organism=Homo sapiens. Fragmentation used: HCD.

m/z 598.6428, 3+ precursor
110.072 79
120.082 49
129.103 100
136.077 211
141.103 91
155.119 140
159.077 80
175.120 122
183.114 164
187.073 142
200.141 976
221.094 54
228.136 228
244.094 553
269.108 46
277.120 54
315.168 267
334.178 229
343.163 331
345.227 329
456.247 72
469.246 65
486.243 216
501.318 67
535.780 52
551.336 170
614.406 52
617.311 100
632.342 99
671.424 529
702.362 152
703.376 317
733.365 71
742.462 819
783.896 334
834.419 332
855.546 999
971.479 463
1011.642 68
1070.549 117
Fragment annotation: 110.072 imm H | 136.077 imm Y | 159.077 internal AD-CO | 175.120 y1 | 187.073 internal AD | 200.141 a2 | 221.094 internal YG | 228.136 b2 | 244.094 internal ADG | 269.108 internal HM | 334.178 internal IYG | 345.227 y3 | 486.243 y9++ | 535.780 y10++ | 617.311 y11++ | 632.342 y6 | 702.362 y13++ | 703.376 y7 | 783.896 y14++ | 834.419 y8 | 971.479 y9 | 1070.549 y10
Likeliest peptide: NIYGLYVHMATADGLR
How sure: 0.99
Mods: none
Chemical formula: C80H124N22O23S
Monoisotopic mass: 1792.8930 Da
Bond coverage: 10 of 15
From protein: Neutral alpha-glucosidase AB (GANAB, Q14697)
Residues: 573-588
Organism: Homo sapiens
Precursor neutral mass: 1792.907 Da